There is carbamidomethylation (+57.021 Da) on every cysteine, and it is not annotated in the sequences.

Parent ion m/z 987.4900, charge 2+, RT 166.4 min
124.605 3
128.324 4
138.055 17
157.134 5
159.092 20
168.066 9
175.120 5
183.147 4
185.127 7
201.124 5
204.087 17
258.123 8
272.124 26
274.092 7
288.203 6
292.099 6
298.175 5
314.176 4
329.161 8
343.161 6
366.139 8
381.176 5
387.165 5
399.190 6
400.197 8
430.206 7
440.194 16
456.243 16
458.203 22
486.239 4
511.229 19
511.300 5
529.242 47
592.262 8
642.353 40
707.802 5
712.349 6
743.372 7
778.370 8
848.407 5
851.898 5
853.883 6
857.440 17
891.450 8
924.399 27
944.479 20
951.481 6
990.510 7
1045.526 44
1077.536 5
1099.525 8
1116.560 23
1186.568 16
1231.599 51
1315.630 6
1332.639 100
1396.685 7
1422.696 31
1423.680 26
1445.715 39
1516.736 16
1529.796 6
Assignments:
  175.120 y1 +R
  288.203 y2 +I
  642.353 y5 +PEQ
  857.440 y8 +GGT
  944.479 y9 +S
  1045.526 y10 +T
  1116.560 y11 +A
  1231.599 y12 +N(+0.98)
  1332.639 y13 +T
  1445.715 y14 +I
  1516.736 y15 +A
  272.124 b3 +EAA
  458.203 b4 +W
  529.242 b5 +A
  743.372 b7 +IT
  1315.630 y13-NH3
  440.194 b4-H2O
  511.229 b5-H2O
  1099.525 b11-H2O
  430.206 a4
  157.134 int. AI-CO
  185.127 int. AI
  258.123 int. AW
  329.161 int. AAW
  400.197 int. AAWA
  159.092 immonium W
First choice: EAAWAITN(+0.98)ATSGGTPEQIR (confidence 0.90)
Modifications: deamidation on N8
Precursor error: +8.3 ppm
Bond coverage: 12 of 18
Precursor neutral mass: 1972.965 Da
Residues the ladder does not order: E1-A3, G12-T14, P15-Q17

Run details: Taxonomy: Homo sapiens. Digestion: trypsin. The technique used to fragment the peptides was HCD.